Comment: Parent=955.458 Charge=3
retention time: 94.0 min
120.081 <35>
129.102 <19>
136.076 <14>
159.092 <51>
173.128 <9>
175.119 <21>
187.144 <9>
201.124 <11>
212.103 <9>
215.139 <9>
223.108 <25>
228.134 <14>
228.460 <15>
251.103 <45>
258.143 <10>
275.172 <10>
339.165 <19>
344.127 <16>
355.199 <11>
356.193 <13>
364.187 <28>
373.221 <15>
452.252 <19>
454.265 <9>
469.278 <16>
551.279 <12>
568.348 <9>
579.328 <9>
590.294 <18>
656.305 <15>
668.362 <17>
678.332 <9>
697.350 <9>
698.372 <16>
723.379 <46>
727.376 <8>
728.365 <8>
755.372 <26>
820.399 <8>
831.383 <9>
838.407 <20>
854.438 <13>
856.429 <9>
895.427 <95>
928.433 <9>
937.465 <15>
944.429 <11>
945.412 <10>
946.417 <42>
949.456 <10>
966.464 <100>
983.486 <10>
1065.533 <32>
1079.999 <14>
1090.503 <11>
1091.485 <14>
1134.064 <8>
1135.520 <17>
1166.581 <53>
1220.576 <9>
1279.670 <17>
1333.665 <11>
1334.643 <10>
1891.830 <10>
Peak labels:
imm W 159.09
b2 251.10
y15^2 946.42
imm F 120.08
b3 364.19
a2 223.11
y1-18 129.10
y4 590.29
y8 1135.52
imm Y 136.08
y18^2 1080.00
y15 1891.83
y2 275.17
y2-17 258.14
y6 820.40
Peptide call: SYILTQGPLPNTCGHFWEMVWEQK 90%
Modified residues: none | Calculated monoisotopic mass: 2863.3462 Da | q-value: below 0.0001 | Taxon: Homo sapiens | Precursor neutral mass: 2863.352 Da

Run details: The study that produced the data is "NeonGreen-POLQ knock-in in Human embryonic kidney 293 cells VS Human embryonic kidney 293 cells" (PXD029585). Species: Homo sapiens. Recorded for this sample: strain: HEK-293T; material: nuclear extract; extract: mNeonGreen-Trap immunoprecipitation. Enzyme: trypsin. Mass spectrometer Orbitrap Exploris 480, fragmentation HCD.